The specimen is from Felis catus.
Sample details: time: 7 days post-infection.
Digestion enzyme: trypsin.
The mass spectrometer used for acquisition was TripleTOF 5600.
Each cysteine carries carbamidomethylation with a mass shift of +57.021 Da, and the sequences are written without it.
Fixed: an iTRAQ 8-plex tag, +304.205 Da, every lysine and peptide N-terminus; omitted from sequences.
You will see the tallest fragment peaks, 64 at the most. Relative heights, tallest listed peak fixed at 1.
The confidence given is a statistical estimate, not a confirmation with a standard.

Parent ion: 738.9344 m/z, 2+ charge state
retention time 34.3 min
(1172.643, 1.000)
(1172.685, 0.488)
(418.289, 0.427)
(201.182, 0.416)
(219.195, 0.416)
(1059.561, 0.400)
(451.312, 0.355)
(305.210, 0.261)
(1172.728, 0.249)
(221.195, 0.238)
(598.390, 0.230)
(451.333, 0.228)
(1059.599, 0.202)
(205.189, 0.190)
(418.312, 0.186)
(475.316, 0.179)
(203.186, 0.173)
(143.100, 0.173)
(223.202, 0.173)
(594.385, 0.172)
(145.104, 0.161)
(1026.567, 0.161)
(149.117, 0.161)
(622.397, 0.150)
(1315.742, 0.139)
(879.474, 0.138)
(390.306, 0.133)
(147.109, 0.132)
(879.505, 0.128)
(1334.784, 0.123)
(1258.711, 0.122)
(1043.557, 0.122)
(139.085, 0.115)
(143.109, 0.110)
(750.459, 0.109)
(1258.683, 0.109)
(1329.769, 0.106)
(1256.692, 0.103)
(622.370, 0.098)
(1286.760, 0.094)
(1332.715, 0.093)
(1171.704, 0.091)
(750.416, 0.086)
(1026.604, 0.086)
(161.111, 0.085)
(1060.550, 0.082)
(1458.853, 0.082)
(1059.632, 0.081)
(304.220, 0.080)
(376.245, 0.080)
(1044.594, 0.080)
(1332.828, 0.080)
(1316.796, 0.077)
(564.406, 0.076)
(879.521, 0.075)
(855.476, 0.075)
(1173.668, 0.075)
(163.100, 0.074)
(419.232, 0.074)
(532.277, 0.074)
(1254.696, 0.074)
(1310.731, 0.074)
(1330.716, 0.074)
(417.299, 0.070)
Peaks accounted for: intact tag = 305.210, a1+ = 390.306, b1+ = 418.289, y4-H2O++ = 419.232, y1+ = 451.312, b2+ = 475.316, a3+ = 594.385, y2+ = 598.390, b3+ = 622.397, b4+ = 750.459, y4+ = 855.476, b5+ = 879.474, b6+ = 1026.567, y6+ = 1059.561
Ranking: {"LGFQEFK": 0.95}
PTMs: only the fixed ones; Molecular formula: C56[13C]14H109N15[15N]2O17; Matched intensity: 27%; Bonds covered: 6 of 6; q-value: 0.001; Organism: Felis catus